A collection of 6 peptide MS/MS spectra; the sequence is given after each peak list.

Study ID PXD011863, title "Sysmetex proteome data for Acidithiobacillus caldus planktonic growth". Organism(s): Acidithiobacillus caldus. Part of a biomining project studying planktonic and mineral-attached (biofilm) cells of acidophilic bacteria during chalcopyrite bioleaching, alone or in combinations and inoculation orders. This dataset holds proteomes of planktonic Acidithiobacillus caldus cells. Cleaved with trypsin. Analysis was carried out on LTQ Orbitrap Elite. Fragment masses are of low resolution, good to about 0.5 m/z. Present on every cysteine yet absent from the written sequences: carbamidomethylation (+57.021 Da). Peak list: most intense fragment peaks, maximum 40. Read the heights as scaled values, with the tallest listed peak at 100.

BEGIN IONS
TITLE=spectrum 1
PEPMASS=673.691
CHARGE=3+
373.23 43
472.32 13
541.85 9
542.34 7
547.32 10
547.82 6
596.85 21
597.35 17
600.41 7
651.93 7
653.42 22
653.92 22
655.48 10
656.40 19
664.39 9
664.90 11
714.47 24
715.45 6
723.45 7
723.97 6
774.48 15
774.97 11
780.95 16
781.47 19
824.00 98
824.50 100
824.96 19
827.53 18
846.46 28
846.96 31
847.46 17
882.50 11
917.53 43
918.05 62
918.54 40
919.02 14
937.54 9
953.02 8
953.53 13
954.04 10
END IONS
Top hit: YRDDLGPYLVLNQVPEK
Reliability: 90%
Calculated monoisotopic mass: 2018.0473 Da
Protein match: Outer membrane protein assembly factor BamC (BAE27_00715, A0A1E7YVW8)
Taxon: Acidithiobacillus caldus
Neutral mass: 2018.051 Da
Marked peaks: 373.23 is y3 | 472.32 is y4 | 547.32 is b9^2 | 596.85 is b10^2 | 600.41 is y5 | 653.42 is b11^2 | 714.47 is y6 | 715.45 is y6+i | 774.48 is b13^2 | 824.00 is b14^2 | 827.53 is y7

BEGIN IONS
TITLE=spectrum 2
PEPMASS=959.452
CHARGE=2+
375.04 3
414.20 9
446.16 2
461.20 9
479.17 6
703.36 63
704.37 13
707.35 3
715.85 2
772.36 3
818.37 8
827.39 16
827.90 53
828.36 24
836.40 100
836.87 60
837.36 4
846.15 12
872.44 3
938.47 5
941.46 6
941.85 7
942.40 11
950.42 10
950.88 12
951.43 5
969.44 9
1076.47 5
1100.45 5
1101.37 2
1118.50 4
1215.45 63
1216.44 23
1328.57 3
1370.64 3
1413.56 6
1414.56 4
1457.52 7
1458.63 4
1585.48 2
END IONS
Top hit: MDQLPTREEDIEQASR
Reliability: 99%
Calculated monoisotopic mass: 1916.8898 Da
Protein match: Transcriptional regulator (BAE27_14435, A0A1E7YT98)
Taxon: Acidithiobacillus caldus
Neutral mass: 1916.889 Da
Marked peaks: 375.04 is b3 | 461.20 is y4 | 703.36 is y6 | 704.37 is y6+i | 715.85 is y12^2 | 772.36 is y13^2 | 818.37 is y7 | 827.39 is y14-H2O^2 | 836.40 is y14^2 | 872.44 is b15^2 | 950.42 is precursor-H2O^2 | 1076.47 is y9 | 1100.45 is b9 | 1101.37 is b9+i | 1215.45 is b10 | 1216.44 is b10+i | 1328.57 is b11 | 1413.56 is y12-NH3 | 1414.56 is y12-NH3+i | 1457.52 is b12 | 1458.63 is b12+i

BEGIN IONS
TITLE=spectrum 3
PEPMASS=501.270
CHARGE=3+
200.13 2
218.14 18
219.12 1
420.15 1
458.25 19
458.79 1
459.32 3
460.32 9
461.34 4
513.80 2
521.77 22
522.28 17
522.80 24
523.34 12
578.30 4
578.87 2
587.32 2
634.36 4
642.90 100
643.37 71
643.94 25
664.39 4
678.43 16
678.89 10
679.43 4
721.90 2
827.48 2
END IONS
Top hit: RTAEERLADLEAK
Reliability: 99%
Calculated monoisotopic mass: 1500.7896 Da
Neutral mass: 1500.788 Da
Marked peaks: 218.14 is y2 | 458.25 is b4 or y8^2 | 460.32 is y4 | 461.34 is y4+i | 521.77 is b9^2 | 522.80 is y9^2 | 587.32 is b5 | 642.90 is b11^2 | 664.39 is y12-H2O^2 | 678.43 is b12^2

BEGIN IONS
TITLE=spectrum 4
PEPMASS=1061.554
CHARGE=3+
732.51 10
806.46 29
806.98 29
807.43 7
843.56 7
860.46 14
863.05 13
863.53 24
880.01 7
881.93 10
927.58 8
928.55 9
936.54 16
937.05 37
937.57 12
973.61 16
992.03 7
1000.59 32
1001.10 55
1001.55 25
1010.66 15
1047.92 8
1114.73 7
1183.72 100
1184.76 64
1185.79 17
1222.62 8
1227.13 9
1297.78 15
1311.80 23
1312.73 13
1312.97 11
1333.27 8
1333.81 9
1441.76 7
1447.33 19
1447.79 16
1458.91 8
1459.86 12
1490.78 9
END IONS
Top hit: LAAVLQGVHNNYDTDLFQPLIQAAADISGK
Reliability: 90%
Calculated monoisotopic mass: 3181.6408 Da
Neutral mass: 3181.640 Da
Marked peaks: 732.51 is y8 | 806.46 is b15^2 | 843.56 is y9-NH3 | 860.46 is y9 | 863.05 is b16^2 | 927.58 is b17-H2O^2 | 936.54 is b17^2 | 973.61 is y10 | 1000.59 is b18^2 or y28^3 | 1183.72 is y12 | 1184.76 is y12+i | 1311.80 is y13 | 1312.73 is y13+i | 1441.76 is y14-NH3 | 1458.91 is y14

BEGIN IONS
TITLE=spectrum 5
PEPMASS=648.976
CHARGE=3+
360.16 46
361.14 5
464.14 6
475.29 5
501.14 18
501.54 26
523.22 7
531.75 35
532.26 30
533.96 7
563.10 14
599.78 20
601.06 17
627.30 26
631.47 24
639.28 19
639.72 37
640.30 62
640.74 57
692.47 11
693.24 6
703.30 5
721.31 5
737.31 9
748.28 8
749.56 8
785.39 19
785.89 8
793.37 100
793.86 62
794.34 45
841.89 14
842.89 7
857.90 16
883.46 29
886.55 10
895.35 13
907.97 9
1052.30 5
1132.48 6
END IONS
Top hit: LNSEGRPETGRGESDQGR
Reliability: 90%
Calculated monoisotopic mass: 1943.9045 Da
Neutral mass: 1943.906 Da
Marked peaks: 360.16 is y3 | 361.14 is y3+i | 475.29 is y4 | 501.14 is b5 | 501.54 is y14^3 | 531.75 is y10^2 | 599.78 is b11^2 | 639.28 is b6-H2O | 640.30 is b6-NH3 | 692.47 is b13^2 | 737.31 is b7-NH3 | 748.28 is y7 | 793.37 is b15^2 | 883.46 is b8

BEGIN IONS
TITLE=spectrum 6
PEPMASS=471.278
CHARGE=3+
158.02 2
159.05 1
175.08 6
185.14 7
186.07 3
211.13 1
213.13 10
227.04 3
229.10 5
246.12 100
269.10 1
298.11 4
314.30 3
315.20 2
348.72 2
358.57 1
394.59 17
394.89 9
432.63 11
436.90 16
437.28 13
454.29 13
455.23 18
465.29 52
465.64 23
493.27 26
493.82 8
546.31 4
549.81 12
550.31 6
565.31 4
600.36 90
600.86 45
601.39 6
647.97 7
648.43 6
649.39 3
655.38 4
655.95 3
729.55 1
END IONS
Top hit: VLTLLRPQMQGR
Reliability: 99%
Calculated monoisotopic mass: 1410.8129 Da
Neutral mass: 1410.812 Da
Marked peaks: 175.08 is y1 | 185.14 is a2 | 213.13 is b2 | 246.12 is y4^2 | 314.30 is b3 | 348.72 is b6^2 | 436.90 is y7^2 | 465.29 is precursor-H2O^3 | 493.27 is y8^2 | 549.81 is y9^2 | 600.36 is y10^2 | 647.97 is y11-H2O^2